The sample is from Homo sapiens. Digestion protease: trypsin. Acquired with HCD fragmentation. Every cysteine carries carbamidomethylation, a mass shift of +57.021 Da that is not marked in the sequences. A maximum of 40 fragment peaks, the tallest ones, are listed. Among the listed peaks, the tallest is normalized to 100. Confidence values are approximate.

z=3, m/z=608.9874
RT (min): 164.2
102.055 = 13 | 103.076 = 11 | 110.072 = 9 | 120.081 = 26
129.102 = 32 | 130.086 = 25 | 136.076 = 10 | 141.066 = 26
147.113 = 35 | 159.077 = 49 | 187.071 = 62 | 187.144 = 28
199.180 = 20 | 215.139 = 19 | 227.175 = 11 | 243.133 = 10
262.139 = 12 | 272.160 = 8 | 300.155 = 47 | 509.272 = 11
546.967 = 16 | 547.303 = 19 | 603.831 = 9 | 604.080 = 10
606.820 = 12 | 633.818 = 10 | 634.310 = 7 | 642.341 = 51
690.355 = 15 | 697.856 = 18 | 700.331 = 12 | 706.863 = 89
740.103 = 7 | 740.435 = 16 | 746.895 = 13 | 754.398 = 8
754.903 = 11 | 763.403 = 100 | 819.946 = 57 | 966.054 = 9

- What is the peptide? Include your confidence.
  GELLEAIKRDFGSFDK
Match probability: 0.99

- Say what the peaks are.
  147.11 [y1], 262.14 [y2], 700.33 [y6], 606.82 [y10++], 642.34 [y11++], 706.86 [y12++], 763.40 [y13++], 509.27 [y13+++], 819.95 [y14++], 546.97 [y14+++], 187.07 [b2], 300.16 [b3], 129.10 [y1-H2O], 130.09 [y1-NH3], 697.86 [y12-H2O++], 754.40 [y13-H2O++], 159.08 [a2], 272.16 [a3], 199.18 [int. LL-CO], 215.14 [int. EL-CO], 227.18 [int. LL], 243.13 [int. EL], 547.30 [int. KRDF], 102.06 [immonium E], 120.08 [immonium F], 754.90 [y13-H2O++ iso1]